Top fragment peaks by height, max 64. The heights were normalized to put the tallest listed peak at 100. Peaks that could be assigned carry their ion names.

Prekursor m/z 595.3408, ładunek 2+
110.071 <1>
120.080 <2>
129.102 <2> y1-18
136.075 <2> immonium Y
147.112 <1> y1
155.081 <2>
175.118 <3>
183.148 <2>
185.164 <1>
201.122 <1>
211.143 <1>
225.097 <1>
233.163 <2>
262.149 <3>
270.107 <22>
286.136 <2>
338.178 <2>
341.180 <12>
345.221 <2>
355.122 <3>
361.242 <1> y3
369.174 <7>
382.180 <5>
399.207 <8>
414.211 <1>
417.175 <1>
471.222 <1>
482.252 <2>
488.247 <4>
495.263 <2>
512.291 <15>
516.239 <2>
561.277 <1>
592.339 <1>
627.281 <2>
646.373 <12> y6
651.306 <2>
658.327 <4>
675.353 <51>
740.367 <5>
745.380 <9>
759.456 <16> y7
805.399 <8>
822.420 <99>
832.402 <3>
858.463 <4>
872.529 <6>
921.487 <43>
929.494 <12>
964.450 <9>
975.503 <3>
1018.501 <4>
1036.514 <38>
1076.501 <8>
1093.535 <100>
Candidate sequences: {"YGPLLGVETLK": "very likely"}
PTMs: none; Error: -7.0 ppm; Share of listed intensity explained: 6%; Source protein: Peroxisomal membrane protein PEX16 (PPAR00522_LOCUS1541, A0A7S0YA19); Protein positions: 99-109; Neutral mass: 1188.667 Da; Order taken from the database: Y1-L4, G6-E8, T9-L10

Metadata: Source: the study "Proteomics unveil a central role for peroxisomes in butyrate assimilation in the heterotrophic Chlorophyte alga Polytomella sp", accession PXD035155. Taxon: Polytomella sp. SAG 198.80. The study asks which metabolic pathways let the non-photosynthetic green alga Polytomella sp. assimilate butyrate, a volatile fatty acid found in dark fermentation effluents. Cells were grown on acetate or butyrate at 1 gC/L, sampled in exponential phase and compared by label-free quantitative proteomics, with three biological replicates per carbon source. The sample: strain: SAG 198.80; material: cells; medium: HAP medium with acetate (1 gC/L); time: exponential growth phase. The digest was prepared with trypsin. The peptides were measured on Q Exactive HF.